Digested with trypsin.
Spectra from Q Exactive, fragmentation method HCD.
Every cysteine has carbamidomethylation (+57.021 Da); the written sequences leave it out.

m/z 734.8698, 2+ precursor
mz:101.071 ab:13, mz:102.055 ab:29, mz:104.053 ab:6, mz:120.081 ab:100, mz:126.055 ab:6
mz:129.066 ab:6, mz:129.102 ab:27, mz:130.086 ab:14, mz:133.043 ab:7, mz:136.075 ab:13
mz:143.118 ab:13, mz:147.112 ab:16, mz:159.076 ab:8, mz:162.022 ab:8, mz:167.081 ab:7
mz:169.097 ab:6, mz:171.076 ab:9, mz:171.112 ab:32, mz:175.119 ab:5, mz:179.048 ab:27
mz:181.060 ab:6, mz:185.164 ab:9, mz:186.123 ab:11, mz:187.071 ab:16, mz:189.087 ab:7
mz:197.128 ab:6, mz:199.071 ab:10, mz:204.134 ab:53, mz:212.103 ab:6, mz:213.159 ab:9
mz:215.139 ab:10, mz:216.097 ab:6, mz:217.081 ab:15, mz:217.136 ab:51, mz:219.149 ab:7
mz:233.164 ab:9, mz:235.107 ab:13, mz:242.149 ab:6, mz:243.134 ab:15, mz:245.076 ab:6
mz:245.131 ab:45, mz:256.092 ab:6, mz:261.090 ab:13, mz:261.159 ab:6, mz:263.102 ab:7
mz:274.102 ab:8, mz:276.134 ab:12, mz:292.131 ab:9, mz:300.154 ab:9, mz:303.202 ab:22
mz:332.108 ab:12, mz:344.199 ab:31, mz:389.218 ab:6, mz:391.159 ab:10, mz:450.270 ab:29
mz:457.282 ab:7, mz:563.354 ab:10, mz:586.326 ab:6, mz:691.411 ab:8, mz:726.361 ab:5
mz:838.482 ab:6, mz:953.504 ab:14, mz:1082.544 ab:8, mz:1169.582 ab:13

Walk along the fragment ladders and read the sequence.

With a charge of 2+, the precursor at m/z 734.8698 amounts to 1467.725 Da as a neutral molecule.

For the y series, read from the C-terminus and start from water plus a proton (19.018):
y1 147.112: +128.094 = K
y2 204.134: +57.022 = G
y3 303.202: +99.068 = V
y4 450.270: +147.068 = F
y5 563.354: +113.084 = L/I
y6 691.411: +128.057 = Q
y7 838.482: +147.071 = F
y8 953.504: +115.022 = D
y9 1082.544: +129.040 = E
y10 1169.582: +87.038 = S
Subtracting the last y ion from MH+: 299.15 = perhaps L/I + W (order unknown)

b series read N-terminus first; origin at a proton (1.007):
b2 171.112: +170.105 = perhaps A + V, or G + L/I (order unknown)
b3 300.154: +129.042 = E

Sequence with mass gaps: <gap 170.105>ESEDFQLFVGK. L stands for leucine or isoleucine, which have the same mass.

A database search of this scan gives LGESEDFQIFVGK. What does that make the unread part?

170.105 = LG (calculated 170.106)
The whole peptide comes to 1467.725 Da, against 1467.725 measured.

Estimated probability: 0.99
Peak labels: 101.071 imm Q; 102.055 imm E; 120.081 imm F; 129.102 y1-H2O; 130.086 y1-NH3; 143.118 a2; 147.112 y1; 171.112 b2; 186.123 y2-H2O; 204.134 y2; 256.092 internal GES-H2O; 274.102 internal GES; 300.154 b3; 303.202 y3; 332.108 internal SED; 389.218 internal FQI; 391.159 internal DFQ; 450.270 y4; 563.354 y5; 691.411 y6; 726.361 parent-NH3²⁺; 838.482 y7; 953.504 y8; 1082.544 y9; 1169.582 y10